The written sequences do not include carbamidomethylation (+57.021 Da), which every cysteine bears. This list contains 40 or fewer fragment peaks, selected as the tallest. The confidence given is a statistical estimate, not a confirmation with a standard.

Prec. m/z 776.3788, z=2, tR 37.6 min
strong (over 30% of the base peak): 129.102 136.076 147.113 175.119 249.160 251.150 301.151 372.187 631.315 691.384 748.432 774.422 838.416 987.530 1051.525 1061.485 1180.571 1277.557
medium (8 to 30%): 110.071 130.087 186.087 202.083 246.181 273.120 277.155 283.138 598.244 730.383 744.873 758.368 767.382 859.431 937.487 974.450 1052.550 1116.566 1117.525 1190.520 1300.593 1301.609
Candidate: VSNAENVM[Oxidation]NAM[Oxidation]LVK, 99%
PTMs: oxidation on M8 and oxidation on M11 | Elemental formula: C63H110N18O23S2 | Mass error: -0.1 ppm | Share of listed intensity explained: 42% | Cleavages seen: 8 of 13 | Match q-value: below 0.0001 | Protein's organism: Ectocarpus siliculosus | Residues whose order the peaks leave open: V1-N3, N9-L12
Annotated peaks: {"129.10": "y1-H2O", "130.09": "y1-NH3", "147.11": "y1", "246.18": "y2", "273.12": "int SNA", "283.14": "b3-H2O", "301.15": "b3", "372.19": "b4", "598.24": "b6-NH3", "691.38": "y6", "767.38": "parent-H2O^2", "774.42": "y7-CH4SO", "838.42": "y7", "937.49": "y8", "987.53": "y9-CH4SO", "1051.53": "y9", "1116.57": "y10-CH4SO", "1180.57": "y10"}
Probably co-isolated: IYSESDEVNDVQR (2+, m/z 777.36): y1 175.12, b2 277.16, y5 631.32, y6 730.38, y7 859.43, y8 974.45, y9 1061.49, y11 1277.56

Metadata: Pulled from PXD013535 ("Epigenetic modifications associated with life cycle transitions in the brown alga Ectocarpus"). Material from Ectocarpus siliculosus was analysed. Protease used: trypsin. Precursors were fragmented using HCD; instrument: Q Exactive HF-X.